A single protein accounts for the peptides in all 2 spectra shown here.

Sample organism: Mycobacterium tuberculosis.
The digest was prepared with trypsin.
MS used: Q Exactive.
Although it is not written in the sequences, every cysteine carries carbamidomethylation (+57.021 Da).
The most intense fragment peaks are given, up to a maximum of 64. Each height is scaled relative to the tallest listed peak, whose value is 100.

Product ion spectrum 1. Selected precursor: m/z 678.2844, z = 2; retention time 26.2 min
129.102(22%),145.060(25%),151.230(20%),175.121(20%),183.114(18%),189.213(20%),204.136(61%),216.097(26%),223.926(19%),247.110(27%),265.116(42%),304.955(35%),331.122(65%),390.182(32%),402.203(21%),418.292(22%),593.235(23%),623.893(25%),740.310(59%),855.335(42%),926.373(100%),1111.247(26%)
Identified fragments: 145.06 b2; 175.12 y1; 216.10 b3; 331.12 b4; 593.24 y6; 740.31 y7; 855.34 y8; 926.37 y9
Likeliest peptide: SGADVADFGCGSGR
Match confidence: 0.99

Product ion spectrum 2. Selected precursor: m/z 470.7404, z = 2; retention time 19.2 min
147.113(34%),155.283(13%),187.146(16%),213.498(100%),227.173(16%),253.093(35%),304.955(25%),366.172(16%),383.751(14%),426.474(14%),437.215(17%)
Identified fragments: 147.11 y1; 253.09 b2; 366.17 b3; 437.22 b4
Likeliest peptide: HDLAELDK
Match confidence: 0.99

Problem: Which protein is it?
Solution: S-adenosylmethionine-dependent methyltransferase Rv2258c (Rv2258c, O53532).

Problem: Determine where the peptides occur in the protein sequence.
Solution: SGADVADFGCGSGR (171-184), HDLAELDK (228-235).

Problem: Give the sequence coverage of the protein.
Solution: Covered: 22 of 353 residues = 6%.